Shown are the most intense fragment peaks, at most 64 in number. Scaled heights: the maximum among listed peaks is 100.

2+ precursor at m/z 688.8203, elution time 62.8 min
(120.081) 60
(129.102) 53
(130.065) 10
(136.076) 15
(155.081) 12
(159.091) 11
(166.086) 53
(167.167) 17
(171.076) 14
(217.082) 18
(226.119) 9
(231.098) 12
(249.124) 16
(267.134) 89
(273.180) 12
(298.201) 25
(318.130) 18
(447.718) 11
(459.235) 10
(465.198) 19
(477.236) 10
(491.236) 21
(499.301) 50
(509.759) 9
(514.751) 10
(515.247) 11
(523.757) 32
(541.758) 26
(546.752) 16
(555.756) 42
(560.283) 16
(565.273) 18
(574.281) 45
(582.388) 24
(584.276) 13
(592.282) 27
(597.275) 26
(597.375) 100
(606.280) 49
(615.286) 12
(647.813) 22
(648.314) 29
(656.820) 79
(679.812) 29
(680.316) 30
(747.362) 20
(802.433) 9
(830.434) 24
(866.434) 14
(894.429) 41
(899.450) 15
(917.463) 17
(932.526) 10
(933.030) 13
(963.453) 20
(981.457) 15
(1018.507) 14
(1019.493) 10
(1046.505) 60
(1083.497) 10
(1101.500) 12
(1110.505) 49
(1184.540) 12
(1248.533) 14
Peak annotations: y(2) = 267.134; parent-64^2 = 656.820; b(8)-64 = 1046.505; Imm-F = 120.081; y(1) = 166.086; b(9)^2 = 606.280; b(8) = 1110.505; b(8)^2 = 555.756; b(6) = 894.429; parent-18^2 13C = 680.316; parent-18^2 = 679.812; b(9)-18^2 = 597.275; b(6)-64 = 830.434; b(7)^2 = 491.236; b(5) = 747.362; b(7)-18 = 963.453; y(4)-18 = 465.198; int SE = 217.082; int SET = 318.130; b(7)-64 = 917.463; b(8)-18^2 = 546.752; y(2)-18 = 249.124; b(7) = 981.457; a(6) = 866.434; y(9) = 1248.533; y(9)-64 = 1184.540; int ET = 231.098; y(8) = 1101.500; b(6)^2 = 447.718; Imm-W = 159.091; y(8)-18 = 1083.497
Proposed peptides: {"KM[Oxidation]REWFSETF": "near certain"}
Error: +2.2 ppm; Matched intensity: 56%; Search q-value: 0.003; From protein: Apolipoprotein C-I (APOC1, P02654); Position in protein: 63-72

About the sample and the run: The origin of the sample is Homo sapiens. The experiment did not involve protease digestion of the sample. Acquisition details: instrument Orbitrap Fusion Lumos, fragmentation HCD.